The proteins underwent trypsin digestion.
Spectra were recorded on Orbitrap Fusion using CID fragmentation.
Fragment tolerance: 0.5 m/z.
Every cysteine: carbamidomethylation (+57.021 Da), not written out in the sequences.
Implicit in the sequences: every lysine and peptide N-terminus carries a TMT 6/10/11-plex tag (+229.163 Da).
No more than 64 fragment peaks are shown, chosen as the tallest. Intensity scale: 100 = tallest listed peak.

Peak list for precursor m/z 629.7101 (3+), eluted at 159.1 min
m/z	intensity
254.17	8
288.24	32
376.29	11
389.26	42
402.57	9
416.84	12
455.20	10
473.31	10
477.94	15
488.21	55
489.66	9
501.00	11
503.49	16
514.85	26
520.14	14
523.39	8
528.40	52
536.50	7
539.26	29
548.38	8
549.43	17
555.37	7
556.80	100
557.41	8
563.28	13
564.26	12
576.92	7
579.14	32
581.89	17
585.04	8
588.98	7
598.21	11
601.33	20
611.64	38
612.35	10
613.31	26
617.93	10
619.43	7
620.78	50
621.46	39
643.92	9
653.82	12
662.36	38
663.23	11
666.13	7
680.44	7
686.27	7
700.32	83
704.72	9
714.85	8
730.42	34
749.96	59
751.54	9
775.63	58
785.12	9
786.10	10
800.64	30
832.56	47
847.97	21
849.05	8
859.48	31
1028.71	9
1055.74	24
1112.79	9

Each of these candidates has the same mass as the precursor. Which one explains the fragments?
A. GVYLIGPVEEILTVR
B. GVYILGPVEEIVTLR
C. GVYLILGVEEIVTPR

Best fit: B
Ion types: b and y; matched: 16 for A, 18 for B and 10 for C.

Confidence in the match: confident, 99%
Assigned peaks: 288.24 -> y2, 389.26 -> y3, 488.21 -> y4, 514.85 -> b8 2+, 528.40 -> y9 2+, 549.43 -> b3, 556.80 -> y10 2+, 579.14 -> b9 2+, 601.33 -> y5, 613.31 -> y11 2+, 643.92 -> b10 2+, 662.36 -> b4, 663.23 -> b4 13C, 700.32 -> b11 2+, 730.42 -> y6, 749.96 -> b12 2+, 751.54 -> y13 2+, 775.63 -> b5, 800.64 -> b13 2+, 832.56 -> b6, 847.97 -> b14-H2O 2+, 859.48 -> y7, 1028.71 -> b8, 1055.74 -> y9, 1112.79 -> y10